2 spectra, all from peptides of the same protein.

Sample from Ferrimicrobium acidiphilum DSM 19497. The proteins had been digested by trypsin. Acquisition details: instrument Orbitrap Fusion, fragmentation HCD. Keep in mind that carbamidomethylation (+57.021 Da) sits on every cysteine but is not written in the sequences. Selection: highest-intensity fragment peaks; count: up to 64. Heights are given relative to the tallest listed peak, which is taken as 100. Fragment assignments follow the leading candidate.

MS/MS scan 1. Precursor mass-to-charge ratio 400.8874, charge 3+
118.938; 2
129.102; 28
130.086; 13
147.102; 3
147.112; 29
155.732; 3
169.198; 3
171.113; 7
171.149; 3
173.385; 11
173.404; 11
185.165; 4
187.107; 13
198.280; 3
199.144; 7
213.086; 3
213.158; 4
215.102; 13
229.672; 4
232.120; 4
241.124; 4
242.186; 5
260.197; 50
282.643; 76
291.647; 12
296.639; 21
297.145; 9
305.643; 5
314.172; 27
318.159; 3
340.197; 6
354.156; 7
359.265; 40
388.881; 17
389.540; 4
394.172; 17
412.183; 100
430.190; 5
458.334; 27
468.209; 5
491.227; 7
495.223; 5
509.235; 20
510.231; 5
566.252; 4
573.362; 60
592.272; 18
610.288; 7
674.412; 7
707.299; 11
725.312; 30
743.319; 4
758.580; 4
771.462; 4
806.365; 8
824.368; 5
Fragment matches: 147.112 -> y1 +K, 260.197 -> y2 +L, 359.265 -> y3 +V, 458.334 -> y4 +V, 229.672 -> y4++, 573.362 -> y5 +D, 674.412 -> y6 +T, 771.462 -> y7 +P, 430.190 -> b4, 743.319 -> b7 +PTD, 129.102 -> y1-H2O, 130.086 -> y1-NH3, 242.186 -> y2-H2O, 412.183 -> b4-H2O, 509.235 -> b5-H2O, 610.288 -> b6-H2O, 305.643 -> b6-H2O++, 725.312 -> b7-H2O, 824.368 -> b8-H2O, 171.149 -> internal VV-CO, 185.165 -> internal VL-CO, 187.107 -> internal DV-CO, 199.144 -> internal VV, 213.086 -> internal DP, 213.158 -> internal VL, 215.102 -> internal DV, 314.172 -> internal DVV
Best candidate: EGKDPTDVVLK (99%)

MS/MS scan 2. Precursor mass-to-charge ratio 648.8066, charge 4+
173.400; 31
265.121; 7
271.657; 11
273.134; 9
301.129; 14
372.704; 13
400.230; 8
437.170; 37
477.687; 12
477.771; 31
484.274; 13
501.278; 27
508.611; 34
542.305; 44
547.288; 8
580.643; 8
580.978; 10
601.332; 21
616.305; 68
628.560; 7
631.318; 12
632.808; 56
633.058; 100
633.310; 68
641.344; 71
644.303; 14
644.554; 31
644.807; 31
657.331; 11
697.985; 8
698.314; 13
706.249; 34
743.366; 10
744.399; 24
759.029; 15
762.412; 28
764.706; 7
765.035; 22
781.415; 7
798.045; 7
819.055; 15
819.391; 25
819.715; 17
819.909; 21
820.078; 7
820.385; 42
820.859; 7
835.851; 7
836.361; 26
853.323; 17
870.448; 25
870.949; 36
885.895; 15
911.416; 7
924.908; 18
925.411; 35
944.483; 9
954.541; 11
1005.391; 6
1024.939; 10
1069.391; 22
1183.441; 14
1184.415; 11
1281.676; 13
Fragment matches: 400.230 -> y4, 501.278 -> y5 +T, 616.305 -> y6 +D, 744.399 -> y7 +K, 372.704 -> y7++, 954.541 -> y9 +PL, 477.771 -> y9++, 1281.676 -> y12 +PTE, 641.344 -> y12++, 762.412 -> y15++ +GGK, 508.611 -> y15+++, 870.448 -> y17++ +TD, 819.055 -> y22+++, 301.129 -> b2 +HY, 706.249 -> b5 +EM[Oxidation]E, 853.323 -> b6 +F, 477.687 -> b7++ +T, 1069.391 -> b8 +D, 1183.441 -> b10 +GG, 924.908 -> b16++, 697.985 -> b18+++ +KD, 1005.391 -> b8-CH4SO, 273.134 -> a2, 632.808 -> p-CH4SO++++, 644.303 -> p-H2O++++, 644.554 -> p-NH3++++, 633.058 -> p-CH4SO++++ isotope, 633.310 -> p-CH4SO++++ 2nd isotope, 644.807 -> p-NH3++++ isotope, 698.314 -> b18+++ isotope, 819.391 -> y22+++ isotope, 870.949 -> y17++ isotope, 925.411 -> b16++ isotope
Best candidate: HYEM[Oxidation]EFTDGGKPTEPLKDTGPAR (99%)

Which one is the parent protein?
DNA topoisomerase (ATP-hydrolyzing) (gyrBR, A0A0D8FW09).

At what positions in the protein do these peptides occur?
HYEMEFTDGGKPTEPLKDTGPAR (144-166), EGKDPTDVVLK (216-226).

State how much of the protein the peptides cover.
Covered: 34 of 642 residues = 5%.